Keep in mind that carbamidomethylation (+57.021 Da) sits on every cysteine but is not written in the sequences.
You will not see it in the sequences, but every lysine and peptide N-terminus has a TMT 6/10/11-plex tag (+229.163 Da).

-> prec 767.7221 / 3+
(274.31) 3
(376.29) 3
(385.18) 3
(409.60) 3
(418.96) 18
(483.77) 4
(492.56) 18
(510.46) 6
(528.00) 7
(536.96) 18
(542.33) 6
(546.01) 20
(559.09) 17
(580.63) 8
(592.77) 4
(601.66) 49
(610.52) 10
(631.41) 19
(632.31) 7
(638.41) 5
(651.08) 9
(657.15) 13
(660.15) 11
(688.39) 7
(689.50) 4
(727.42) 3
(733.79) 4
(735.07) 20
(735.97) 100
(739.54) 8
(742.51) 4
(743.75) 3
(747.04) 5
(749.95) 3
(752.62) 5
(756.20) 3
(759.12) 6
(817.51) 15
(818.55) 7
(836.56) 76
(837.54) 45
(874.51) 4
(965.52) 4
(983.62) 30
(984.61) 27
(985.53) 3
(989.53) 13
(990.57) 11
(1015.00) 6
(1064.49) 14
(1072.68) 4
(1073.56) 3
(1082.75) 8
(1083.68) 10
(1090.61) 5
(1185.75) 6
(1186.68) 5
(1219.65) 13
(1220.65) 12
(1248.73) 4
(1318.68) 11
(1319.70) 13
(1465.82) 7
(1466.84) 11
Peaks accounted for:
m/z 274.31: y2 +VR
m/z 510.46: y4 +HV
m/z 638.41: y5 +Q
m/z 739.54: y6 +T
m/z 836.56: y7 +P
m/z 418.96: y7++
m/z 983.62: y8 +F
m/z 492.56: y8++
m/z 1082.75: y9 +V
m/z 657.15: y11++ +TE
m/z 631.41: b4
m/z 688.39: b5 +G
m/z 817.51: b6 +E
m/z 874.51: b7 +G
m/z 989.53: b8 +D
m/z 1090.61: b9 +T
m/z 546.01: b9++
m/z 1219.65: b10 +E
m/z 610.52: b10++
m/z 1318.68: b11 +V
m/z 660.15: b11++
m/z 1465.82: b12 +F
m/z 1064.49: b18++
m/z 1466.84: y13-H2O
m/z 536.96: b9-H2O++
m/z 601.66: b10-H2O++
m/z 651.08: b11-H2O++
m/z 632.31: b4 M+1
m/z 837.54: y7 M+1
m/z 1220.65: b10 M+1
Likeliest peptide: ACGLGEGDTEVFPTQHVVR
Confidence in the match: secure
Other possibilities: n/a
Molecular formula: C96[13C]4H158N27[15N]O32S; Precursor mass error: +1.0 ppm; Cleavages seen: 14 of 18; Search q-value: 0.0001; Source protein: Non-lysosomal glucosylceramidase (GBA2, Q9HCG7); Neutral mass: 2300.144 Da; Stretches of unproven order: A1-L4, H16-V17

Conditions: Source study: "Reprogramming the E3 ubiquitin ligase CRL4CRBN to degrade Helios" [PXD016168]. Biological source: Homo sapiens. The sample: run type: fraction series; strain: Jurkat; material: cells; health: T-cell acute lymphoblastic leukemia cell line; time: 4 hours; tmt channels: vehicle (DMSO) x3, ALV1 1 µM, ALV2 1 µM; fraction: 19. Enzymatic digestion was performed using trypsin. The instrument in this experiment was Orbitrap Fusion Lumos; ions were fragmented by CID. Low-resolution MS/MS; allow 0.5 m/z on fragment masses.